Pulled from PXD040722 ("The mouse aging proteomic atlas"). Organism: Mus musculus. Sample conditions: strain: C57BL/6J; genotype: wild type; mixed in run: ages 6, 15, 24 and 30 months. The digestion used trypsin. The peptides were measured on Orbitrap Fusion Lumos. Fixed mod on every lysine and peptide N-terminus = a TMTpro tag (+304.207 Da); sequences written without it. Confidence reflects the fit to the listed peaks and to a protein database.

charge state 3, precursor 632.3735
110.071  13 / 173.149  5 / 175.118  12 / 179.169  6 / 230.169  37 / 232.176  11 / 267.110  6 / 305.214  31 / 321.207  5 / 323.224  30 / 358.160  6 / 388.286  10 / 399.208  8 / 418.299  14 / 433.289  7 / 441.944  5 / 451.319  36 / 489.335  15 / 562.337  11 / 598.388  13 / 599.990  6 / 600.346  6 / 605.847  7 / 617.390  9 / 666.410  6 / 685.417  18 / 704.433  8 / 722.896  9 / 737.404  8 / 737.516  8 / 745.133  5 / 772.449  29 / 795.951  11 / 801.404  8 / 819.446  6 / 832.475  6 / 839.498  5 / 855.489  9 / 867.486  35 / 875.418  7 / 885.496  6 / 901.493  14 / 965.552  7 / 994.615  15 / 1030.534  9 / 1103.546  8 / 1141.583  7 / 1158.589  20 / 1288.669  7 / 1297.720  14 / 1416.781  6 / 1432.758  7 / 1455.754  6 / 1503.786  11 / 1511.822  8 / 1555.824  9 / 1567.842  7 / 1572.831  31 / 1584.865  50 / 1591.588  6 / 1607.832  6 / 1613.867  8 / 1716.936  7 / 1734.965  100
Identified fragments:
| m/z | ion |
|---|---|
| 305.214 | cleaved tag |
| 433.289 | b2++ |
| 451.319 | y1 |
| 562.337 | b4++ |
| 598.388 | y2 |
| 605.847 | b5++ |
| 685.417 | y3 |
| 722.896 | b7++ |
| 737.516 | b1 |
| 772.449 | y4 |
| 901.493 | y5 |
| 994.615 | b3 |
| 1030.534 | y6 |
| 1158.589 | y7 |
| 1297.720 | b6 |
Peptide matches:
1) KQEESSFK (prob. 99%)
Modifications: only the fixed ones
Chemical formula: C66[13C]21H142N14[15N]6O25
Monoisotopic mass: 1894.0982 Da
Share of listed intensity explained: 28%
Bond coverage: 7 of 7
From protein: Serine/threonine-protein kinase WNK1 (Wnk1, P83741)
Taxon: Mus musculus
Neutral mass: 1894.099 Da
Order not shown by the fragments: none